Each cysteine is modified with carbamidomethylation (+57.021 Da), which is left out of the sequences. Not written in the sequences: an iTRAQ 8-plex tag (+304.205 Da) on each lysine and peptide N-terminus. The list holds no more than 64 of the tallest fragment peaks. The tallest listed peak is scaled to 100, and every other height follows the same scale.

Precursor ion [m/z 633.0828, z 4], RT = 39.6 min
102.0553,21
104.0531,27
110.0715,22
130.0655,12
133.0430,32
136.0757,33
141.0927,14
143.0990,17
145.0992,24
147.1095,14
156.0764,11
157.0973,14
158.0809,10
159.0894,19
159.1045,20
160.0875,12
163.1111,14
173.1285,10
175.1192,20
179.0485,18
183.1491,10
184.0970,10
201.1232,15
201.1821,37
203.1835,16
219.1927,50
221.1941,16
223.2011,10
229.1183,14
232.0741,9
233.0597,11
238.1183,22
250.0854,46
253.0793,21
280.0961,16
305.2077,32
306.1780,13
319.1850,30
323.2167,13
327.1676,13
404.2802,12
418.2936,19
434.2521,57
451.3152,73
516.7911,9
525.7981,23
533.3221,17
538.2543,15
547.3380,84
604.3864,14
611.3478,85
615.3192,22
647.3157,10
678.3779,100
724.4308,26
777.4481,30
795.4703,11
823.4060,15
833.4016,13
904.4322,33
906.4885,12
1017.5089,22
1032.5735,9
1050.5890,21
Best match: EIMVEDGSTVNPGTAICK
Certainty: 0.99
Theoretical neutral mass: 2528.3076 Da
Error: -2.2 ppm
Explained intensity: 43%
Backbone bonds with an ion: 10 of 17
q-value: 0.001
Source protein: Dihydrolipoyllysine-residue succinyltransferase component of 2-oxoglutarate dehydrogenase complex, mitochondrial (C7M84_002578, A0A3R7MC33)
Labelled peaks:
- 102.0553: imm. E
- 104.0531: imm. M
- 133.0430: imm. C(cam)
- 306.1780: y2^2
- 327.1676: PGTA internal
- 434.2521: b1
- 451.3152: y1
- 516.7911: y7-18^2
- 525.7981: y7^2
- 547.3380: b2
- 611.3478: y2
- 678.3779: b3
- 724.4308: y3
- 777.4481: b4
- 795.4703: y4
- 906.4885: b5
- 1032.5735: y7-18
- 1050.5890: y7

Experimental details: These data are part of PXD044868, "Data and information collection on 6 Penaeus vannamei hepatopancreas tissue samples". This sample is of Penaeus vannamei origin. Recorded for this sample: material: hepatopancreas; treatment: white spot syndrome virus infection; time: 12 h post infection. The protease here was trypsin. Acquisition was done on Q Exactive HF.